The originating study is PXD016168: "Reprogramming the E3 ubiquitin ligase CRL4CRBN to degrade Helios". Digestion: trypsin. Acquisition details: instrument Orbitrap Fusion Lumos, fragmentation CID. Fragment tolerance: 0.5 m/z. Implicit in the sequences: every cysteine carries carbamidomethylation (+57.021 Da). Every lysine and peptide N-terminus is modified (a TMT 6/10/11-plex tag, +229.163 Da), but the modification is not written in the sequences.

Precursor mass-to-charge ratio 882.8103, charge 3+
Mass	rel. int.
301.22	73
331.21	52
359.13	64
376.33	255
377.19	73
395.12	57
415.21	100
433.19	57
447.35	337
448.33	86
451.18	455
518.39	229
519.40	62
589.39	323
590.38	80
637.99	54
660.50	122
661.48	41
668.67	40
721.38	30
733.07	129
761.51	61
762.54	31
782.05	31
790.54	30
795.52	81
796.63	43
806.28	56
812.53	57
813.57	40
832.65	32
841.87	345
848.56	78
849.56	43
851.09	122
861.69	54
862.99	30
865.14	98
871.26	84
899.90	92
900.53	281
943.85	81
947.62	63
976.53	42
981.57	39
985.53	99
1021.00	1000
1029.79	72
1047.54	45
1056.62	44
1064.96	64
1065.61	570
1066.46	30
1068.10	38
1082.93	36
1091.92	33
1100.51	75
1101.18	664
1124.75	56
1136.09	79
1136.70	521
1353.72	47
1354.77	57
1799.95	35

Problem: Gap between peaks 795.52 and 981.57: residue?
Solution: The difference is 186.05, which corresponds to tryptophan (W), residue mass 186.08.

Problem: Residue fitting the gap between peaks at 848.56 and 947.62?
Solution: gap=99.06; residue=valine (V); residue mass=99.07

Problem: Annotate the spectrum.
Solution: 376.33 y1 | 447.35 y2 | 518.39 y3 | 589.39 y4 | 660.50 y5 | 761.51 y6 | 848.56 y7 | 947.62 y8 | 301.22 b1 | 795.52 b7 | 981.57 b8 | 1353.72 b12 | 899.90 b17 2+ | 943.85 b18 2+ | 1029.79 b20 2+ | 1100.51 b22 2+ | 1136.09 b23 2+ | 377.19 y1 isotope | 448.33 y2 isotope | 519.40 y3 isotope | 590.38 y4 isotope | 661.48 y5 isotope | 762.54 y6 isotope | 796.63 b7 isotope | 849.56 y7 isotope

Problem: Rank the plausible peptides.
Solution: APSGPGVWGDSISSTAVSTAAAAK
Chance of being right: 99%